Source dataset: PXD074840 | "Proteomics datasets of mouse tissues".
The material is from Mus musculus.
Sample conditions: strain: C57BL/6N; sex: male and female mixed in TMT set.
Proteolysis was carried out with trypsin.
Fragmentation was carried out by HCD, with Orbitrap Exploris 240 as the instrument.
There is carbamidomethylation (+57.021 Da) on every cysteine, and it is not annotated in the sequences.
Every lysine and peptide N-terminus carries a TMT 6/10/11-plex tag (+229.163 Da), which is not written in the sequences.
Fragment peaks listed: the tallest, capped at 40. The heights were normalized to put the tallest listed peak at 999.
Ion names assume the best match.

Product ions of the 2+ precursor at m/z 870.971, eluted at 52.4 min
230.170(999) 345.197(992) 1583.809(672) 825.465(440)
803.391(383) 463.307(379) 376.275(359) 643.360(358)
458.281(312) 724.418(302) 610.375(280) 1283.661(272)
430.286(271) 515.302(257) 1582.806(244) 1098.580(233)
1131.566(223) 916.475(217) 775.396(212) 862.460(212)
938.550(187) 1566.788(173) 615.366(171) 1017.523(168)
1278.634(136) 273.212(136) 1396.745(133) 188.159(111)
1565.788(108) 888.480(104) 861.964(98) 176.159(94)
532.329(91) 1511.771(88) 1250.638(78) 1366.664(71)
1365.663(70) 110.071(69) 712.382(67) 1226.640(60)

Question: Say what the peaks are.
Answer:
376.28 y1 +K
463.31 y2 +S
610.38 y3 +F
724.42 y4 +N
825.47 y5 +T
938.55 y6 +L
1098.58 y7 +C
1226.64 y8 +Q
1283.66 y9 +G
1396.75 y10 +I
345.20 b1 +D
458.28 b2 +I
515.30 b3 +G
643.36 b4 +Q
803.39 b5 +C
916.48 b6 +L
1017.52 b7 +T
1131.57 b8 +N
1278.63 b9 +F
1365.66 b10 +S
430.29 a2
615.37 a4
775.40 a5
888.48 a6
1250.64 a9
861.96 parent-H2O++
862.46 parent-NH3++
230.17 cleaved tag
1366.66 b10 13C

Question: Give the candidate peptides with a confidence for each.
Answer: DIGQCLTNFSK (99%)

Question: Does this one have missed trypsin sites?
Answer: No site was missed.

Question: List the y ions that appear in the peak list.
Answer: y1, y2, y3, y4, y5, y6, y7, y8, y9 and y10.

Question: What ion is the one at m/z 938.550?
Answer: The signal at m/z 938.550 corresponds to y6, namely the last 6 residues (LTNFSK), charge 1+.